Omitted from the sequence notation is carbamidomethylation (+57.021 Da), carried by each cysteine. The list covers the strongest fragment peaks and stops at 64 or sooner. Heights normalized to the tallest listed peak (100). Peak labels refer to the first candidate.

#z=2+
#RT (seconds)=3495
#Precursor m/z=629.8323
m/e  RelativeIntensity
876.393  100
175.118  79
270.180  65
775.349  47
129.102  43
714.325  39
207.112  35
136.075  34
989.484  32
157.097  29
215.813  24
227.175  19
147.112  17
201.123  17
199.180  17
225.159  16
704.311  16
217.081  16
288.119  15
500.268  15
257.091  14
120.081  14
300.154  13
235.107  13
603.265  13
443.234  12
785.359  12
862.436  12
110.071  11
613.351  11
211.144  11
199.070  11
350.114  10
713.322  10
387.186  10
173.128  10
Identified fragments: 175.118 is y1, 443.234 is y4, 603.265 is y5, 704.311 is y6, 775.349 is y7, 876.393 is y8, 989.484 is y9, 157.097 is b2, 270.180 is b3, 129.102 is a2, 199.180 is internal LL-28, 227.175 is internal LL
Assignment: GVLLTATCPGNR
P(correct): 50%
Alternatives: GVLITATCPGNR (50%)
Mass alone cannot separate the I and L versions.
Observed mass: 1257.650 Da

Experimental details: The digest was prepared with trypsin. Run on Q Exactive HF.